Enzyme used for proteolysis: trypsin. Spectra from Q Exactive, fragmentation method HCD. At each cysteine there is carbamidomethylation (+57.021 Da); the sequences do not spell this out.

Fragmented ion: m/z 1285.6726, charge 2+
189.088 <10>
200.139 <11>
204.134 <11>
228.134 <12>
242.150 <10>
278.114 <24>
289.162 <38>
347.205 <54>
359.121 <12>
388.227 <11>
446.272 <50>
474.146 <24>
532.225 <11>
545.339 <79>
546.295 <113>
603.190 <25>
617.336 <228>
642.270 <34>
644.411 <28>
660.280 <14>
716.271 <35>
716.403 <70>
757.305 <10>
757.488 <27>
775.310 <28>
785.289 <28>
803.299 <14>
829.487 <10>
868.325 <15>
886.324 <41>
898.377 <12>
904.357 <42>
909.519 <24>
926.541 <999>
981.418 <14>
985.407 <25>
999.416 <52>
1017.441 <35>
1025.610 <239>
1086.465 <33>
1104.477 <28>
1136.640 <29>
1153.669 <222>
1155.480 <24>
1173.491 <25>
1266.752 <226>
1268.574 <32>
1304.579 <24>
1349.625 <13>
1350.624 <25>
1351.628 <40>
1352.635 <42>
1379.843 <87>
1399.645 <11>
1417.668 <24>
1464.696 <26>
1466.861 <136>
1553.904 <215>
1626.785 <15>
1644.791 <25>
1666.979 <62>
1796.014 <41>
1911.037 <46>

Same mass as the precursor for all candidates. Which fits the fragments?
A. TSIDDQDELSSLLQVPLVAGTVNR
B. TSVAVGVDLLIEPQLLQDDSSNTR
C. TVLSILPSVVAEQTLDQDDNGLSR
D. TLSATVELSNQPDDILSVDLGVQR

The answer is TSIDDQDELSSLLQVPLVAGTVNR, option A. Counting the matched b and y ions gives 26 for A, 1 for B, 1 for C and 0 for D.

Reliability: very strong, 99%
Matched peaks:
y9: 926.541
y10: 1025.610
y6: 617.336
y12: 1266.752
y11: 1153.669
y15: 1553.904
y14: 1466.861
y5: 546.295
y13: 1379.843
y7: 716.403
y16: 1666.979
b9-H2O: 999.416
y18: 1911.037
b8: 904.357
y17: 1796.014
y2: 289.162
b9: 1017.441
b6-H2O: 642.270
b10-H2O: 1086.465
y11-NH3: 1136.640
b7: 775.310
b10: 1104.477
b15: 1644.791
b11-H2O: 1173.491
internal-DDQD: 474.146
y9-NH3: 909.519
b13: 1417.668
b12: 1304.579
b15-H2O: 1626.785
b6: 660.280
internal-QV: 228.134
internal-DDQ: 359.121
internal-QV-CO: 200.139
b5: 532.225
y3: 388.227
b13-H2O: 1399.645
b2: 189.088
b7-H2O: 757.305
y8: 829.487
internal-LQ: 242.150